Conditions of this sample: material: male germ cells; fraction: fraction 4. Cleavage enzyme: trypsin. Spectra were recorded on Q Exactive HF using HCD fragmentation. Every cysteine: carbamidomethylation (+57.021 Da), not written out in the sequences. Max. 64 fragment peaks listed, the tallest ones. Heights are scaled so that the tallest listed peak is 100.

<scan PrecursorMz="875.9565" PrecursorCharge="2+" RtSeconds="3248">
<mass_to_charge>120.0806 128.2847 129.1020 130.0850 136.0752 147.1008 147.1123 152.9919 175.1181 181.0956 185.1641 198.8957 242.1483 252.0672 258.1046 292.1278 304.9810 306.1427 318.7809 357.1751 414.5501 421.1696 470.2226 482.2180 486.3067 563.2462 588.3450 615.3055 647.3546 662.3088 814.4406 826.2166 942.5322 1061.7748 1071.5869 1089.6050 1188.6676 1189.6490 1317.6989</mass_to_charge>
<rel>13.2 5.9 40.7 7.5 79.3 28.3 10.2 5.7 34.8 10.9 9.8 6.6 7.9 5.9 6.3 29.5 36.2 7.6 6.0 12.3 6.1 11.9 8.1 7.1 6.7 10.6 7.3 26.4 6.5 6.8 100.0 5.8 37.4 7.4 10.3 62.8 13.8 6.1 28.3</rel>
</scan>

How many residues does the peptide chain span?
A total of 15 residues.

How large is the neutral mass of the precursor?
1749.898 Da, where the mass equals 2 times (m/z − 1.00728).

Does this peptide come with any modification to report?
The answer is no.

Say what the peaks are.
y1 +R (175.1181), y5 (588.3450), y7 +PE (814.4406), y8 +K (942.5322), y9 +F (1089.6050), y10 +V (1188.6676), y11 +E (1317.6989), b3 +AAY (306.1427), b5 +QE (563.2462), b6 +V (662.3088), y9-H2O (1071.5869), int QE (258.1046), int YQ (292.1278), int QEV (357.1751), int YQE (421.1696), immonium F (120.0806), immonium Y (136.0752)

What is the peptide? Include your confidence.
AAYQEVFKPENVSLR (0.99)

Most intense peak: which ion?
It is y7 at m/z 814.4406: the last 7 residues (PENVSLR), charge 1+.

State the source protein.
Nonsense-mediated mRNA decay factor SMG5 (Smg5, Q6ZPY2), residues 42 to 56.